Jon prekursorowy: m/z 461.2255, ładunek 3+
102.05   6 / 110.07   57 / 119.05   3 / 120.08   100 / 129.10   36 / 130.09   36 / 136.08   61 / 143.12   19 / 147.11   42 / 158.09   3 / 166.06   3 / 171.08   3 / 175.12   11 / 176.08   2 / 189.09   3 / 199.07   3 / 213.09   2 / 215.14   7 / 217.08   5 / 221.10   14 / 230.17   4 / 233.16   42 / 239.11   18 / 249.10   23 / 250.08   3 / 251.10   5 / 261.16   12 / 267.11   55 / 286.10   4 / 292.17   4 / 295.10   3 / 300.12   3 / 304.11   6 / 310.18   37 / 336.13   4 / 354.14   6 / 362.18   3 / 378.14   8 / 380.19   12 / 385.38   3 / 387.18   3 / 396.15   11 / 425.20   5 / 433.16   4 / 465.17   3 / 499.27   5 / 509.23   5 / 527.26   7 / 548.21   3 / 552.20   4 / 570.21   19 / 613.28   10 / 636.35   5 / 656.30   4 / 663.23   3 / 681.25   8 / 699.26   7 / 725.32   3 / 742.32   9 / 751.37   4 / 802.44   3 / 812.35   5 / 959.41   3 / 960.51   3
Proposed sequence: IFLEHESTDYK 98%
Modifications: none; Molecular formula: C63H92N14O21; Explained intensity: 79%; Backbone bonds with an ion: 6 of 10; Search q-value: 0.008; Neutral mass: 1380.655 Da
Annotated peaks:
immonium F 120.08
immonium Y 136.08
immonium H 110.07
int(EH) 267.11
a2 233.16
y1 147.11
y2 310.18
y1-NH3 130.09
y1-H2O 129.10
int(EH-H2O) 249.10
int(EH-CO) 239.11
int(LEH) 380.19
b2 261.16
int(EHE) 396.15
y5 613.28
y6 742.32
int(EHE-H2O) 378.14
int(FLEH) 527.26
immonium E 102.05
int(HES) 354.14
int(STD) 304.11
int(LEHE) 509.23
y3 425.20
int(ES) 217.08
y2-H2O 292.17
b6-H2O 751.37
int(STD-H2O) 286.10
int(ESTD) 433.16
int(HES-H2O) 336.13
int(LEH-H2O) 362.18
int(ST-H2O) 171.08
int(ES-H2O) 199.07
int(ST) 189.09

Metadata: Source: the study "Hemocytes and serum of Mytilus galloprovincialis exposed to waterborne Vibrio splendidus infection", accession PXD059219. organism=Mytilus galloprovincialis. Experimental condition: run type: fraction series; material: hemocytes; tmt mix: 5 control and 5 Vibrio splendidus infected pools; fraction: high pH fraction 1. Cleavage enzyme: trypsin. Spectra were acquired on LTQ Orbitrap Elite.